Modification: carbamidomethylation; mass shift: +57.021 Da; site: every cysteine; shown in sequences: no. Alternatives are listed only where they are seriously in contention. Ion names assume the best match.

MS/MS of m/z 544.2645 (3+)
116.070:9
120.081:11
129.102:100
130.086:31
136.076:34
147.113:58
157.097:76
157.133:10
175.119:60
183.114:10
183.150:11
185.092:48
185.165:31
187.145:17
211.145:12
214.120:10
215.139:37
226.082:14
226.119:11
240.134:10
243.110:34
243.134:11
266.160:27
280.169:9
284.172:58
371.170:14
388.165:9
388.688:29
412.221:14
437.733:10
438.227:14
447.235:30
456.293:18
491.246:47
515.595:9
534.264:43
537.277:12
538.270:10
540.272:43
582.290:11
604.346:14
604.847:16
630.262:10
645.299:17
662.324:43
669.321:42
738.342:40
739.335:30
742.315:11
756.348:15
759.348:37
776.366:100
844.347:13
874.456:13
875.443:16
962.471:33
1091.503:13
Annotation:
  129.102 y1-18
  130.086 y1-17
  136.076 immonium Y
  147.113 y1
  157.097 a2
  183.150 internal PL-28
  185.092 b2
  211.145 internal PL
  214.120 internal VN
  243.110 internal NQ
  266.160 y2-18
  280.169 b3-18
  284.172 y2
  388.165 internal SYH
  388.688 y6^2+
  412.221 b4
  438.227 y7^2+
  447.235 y3
  534.264 y4
  538.270 p-18^3+
  540.272 b5
  582.290 internal PLNQE
  645.299 y5-17
  662.324 y5
  669.321 b6
  738.342 b7-18
  739.335 b7-17
  756.348 b7
  759.348 y6-17
  776.366 y6
  875.443 y7
  962.471 y8
  1091.503 y9
Putative peptide: SPLNQESVNQSYHK
Confidence: 95%
PTMs: none; Chemical formula: C69H107N21O25; Calculated mass: 1629.7747 Da; Explained intensity: 72%; Bond coverage: 11 of 13; Organism: Nasonia vitripennis; Order not shown by the fragments: S1-P2, L3-N4

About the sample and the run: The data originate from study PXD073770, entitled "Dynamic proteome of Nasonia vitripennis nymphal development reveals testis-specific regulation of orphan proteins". The sample was prepared from Nasonia vitripennis. Digest: trypsin. The spectra were recorded on Q Exactive HF.